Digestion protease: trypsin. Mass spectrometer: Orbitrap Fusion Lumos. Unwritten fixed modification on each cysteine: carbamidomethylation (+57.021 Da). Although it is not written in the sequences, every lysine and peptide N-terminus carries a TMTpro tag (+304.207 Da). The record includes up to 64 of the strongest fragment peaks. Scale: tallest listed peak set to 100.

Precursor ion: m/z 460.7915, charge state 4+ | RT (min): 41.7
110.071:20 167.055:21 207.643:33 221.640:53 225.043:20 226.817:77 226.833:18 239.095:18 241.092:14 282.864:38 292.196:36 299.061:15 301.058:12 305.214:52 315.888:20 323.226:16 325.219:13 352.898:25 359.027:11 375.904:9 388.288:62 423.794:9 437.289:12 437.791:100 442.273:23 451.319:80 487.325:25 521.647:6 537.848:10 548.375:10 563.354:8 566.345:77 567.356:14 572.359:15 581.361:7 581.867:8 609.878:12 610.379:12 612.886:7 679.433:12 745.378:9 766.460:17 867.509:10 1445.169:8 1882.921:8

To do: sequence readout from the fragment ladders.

Taking the precursor at m/z 460.7915 with its charge of 4+, we get a neutral mass of 1839.137 Da.

For the y series, read from the C-terminus and start from water plus a proton (19.018):
y1 451.319: +432.301 = K(+304.21)
y2 566.345: +115.026 = D
y3 679.433: +113.088 = L/I
y4 766.460: +87.027 = S
y5 867.509: +101.049 = T
The last y ion falls 972.64 short of MH+, which corresponds to a gap, not read here

Together the steps give <gap 972.64>TSLDK, with each open stretch written as its mass. Each L may be isoleucine.

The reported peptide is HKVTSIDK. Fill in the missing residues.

972.64 = (tmtpro)-HK(tmtpro)V (calculated 972.637)
The whole peptide comes to 1839.140 Da, against 1839.137 measured.

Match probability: 99%
Peak labels:
- imm. H, 110.071
- b1^2+, 221.640
- b2^3+, 292.196
- intact tag, 305.214
- b3^3+, 325.219
- b2^2+, 437.791
- b1, 442.273
- y1, 451.319
- b3^2+, 487.325
- b4^2+, 537.848
- y2, 566.345
- b5-18^2+, 572.359
- b5^2+, 581.361
- b5^2+ 13C, 581.867
- y3, 679.433
- y4, 766.460
- y5, 867.509